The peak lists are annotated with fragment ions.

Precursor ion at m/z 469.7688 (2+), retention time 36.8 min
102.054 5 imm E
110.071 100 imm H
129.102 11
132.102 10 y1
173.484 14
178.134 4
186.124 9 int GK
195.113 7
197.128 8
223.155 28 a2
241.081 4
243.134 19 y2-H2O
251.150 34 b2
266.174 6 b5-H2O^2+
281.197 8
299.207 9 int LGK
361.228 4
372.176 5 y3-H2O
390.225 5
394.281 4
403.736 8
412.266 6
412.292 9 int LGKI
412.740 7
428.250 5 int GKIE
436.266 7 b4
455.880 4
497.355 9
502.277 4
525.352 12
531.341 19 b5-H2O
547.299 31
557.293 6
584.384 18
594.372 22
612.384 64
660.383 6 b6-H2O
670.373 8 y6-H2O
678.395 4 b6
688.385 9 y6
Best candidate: HLGKIEEL (99%)
Mods: none
Theoretical neutral mass: 937.5233 Da
Precursor mass error: -0.2 ppm
Share of listed intensity explained: 53%
Cleavages seen: 4 of 7
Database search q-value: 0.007
Taxon: Homo sapiens
Observed mass: 937.523 Da

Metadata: Organism: Homo sapiens. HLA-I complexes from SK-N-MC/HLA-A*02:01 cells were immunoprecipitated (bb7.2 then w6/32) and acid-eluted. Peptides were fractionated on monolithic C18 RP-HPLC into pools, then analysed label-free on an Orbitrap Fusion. Was there a digestion step? No, the peptides were measured without protease treatment. Instrument: Orbitrap Fusion.